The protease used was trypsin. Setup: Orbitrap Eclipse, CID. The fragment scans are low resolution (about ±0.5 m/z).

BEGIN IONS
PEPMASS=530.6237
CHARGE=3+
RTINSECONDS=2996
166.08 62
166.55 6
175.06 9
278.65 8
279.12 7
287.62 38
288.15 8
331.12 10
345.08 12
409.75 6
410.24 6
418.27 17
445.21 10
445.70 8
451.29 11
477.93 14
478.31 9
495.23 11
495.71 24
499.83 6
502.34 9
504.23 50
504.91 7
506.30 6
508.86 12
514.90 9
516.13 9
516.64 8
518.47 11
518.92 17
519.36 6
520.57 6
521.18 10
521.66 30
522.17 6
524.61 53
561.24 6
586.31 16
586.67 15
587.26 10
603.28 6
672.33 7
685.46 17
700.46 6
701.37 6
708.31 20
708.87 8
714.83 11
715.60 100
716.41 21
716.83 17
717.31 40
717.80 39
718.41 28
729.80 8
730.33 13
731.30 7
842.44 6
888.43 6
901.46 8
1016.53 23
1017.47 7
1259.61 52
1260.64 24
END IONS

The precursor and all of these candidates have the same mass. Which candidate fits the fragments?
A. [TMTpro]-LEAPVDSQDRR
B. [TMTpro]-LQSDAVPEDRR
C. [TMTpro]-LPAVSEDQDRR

The answer is [TMTpro]-LPAVSEDQDRR, option C. The b and y ion matches total 11 for A, 10 for B and 16 for C.

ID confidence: 99%
Peak annotations:
- y2++, 166.08
- parent-H2O+++, 524.61
- b9, 1259.61
- y4++, 287.62
- b9 13C, 1260.64
- b7, 1016.53
- b10++, 708.31
- b1, 418.27
- b4, 685.46
- b3, 586.31
- y10++, 586.67
- y5++, 345.08
- b7++, 508.86
- b6++, 451.29
- y2, 331.12
- y1, 175.06
- b6, 901.46
- y5-NH3, 672.33
- b7 13C, 1017.47
- y7-NH3, 888.43
- b7-H2O++, 499.83
- y6++, 409.75